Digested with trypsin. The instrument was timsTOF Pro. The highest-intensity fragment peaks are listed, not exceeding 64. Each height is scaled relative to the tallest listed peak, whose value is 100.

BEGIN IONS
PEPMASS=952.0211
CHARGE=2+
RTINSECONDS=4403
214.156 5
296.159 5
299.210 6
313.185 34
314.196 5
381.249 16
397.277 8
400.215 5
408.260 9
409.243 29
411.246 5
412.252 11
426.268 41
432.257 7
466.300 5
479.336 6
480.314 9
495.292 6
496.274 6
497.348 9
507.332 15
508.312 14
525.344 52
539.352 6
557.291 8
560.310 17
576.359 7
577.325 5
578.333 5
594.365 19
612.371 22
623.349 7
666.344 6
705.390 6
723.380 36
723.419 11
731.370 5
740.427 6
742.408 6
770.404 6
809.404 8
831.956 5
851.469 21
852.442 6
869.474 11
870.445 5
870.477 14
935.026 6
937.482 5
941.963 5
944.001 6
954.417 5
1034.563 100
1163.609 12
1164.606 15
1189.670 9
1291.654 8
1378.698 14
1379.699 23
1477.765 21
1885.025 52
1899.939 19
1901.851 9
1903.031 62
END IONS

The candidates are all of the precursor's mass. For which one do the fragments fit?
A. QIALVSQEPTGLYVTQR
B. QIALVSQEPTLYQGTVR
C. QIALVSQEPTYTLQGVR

B fits best.

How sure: 99%
Fragment annotation: 432.257 y4, 560.310 y5, 723.380 y6, 1034.563 y9, 1163.609 y10, 1291.654 y11, 1378.698 y12, 1477.765 y13, 313.185 b3, 426.268 b4, 525.344 b5, 612.371 b6, 740.427 b7, 869.474 b8, 296.159 b3-NH3, 408.260 b4-H2O, 409.243 b4-NH3, 507.332 b5-H2O, 508.312 b5-NH3, 594.365 b6-H2O, 851.469 b8-H2O, 852.442 b8-NH3, 214.156 a2, 497.348 a5, 1903.031 p, 1164.606 y10 iso1, 1379.699 y12 iso1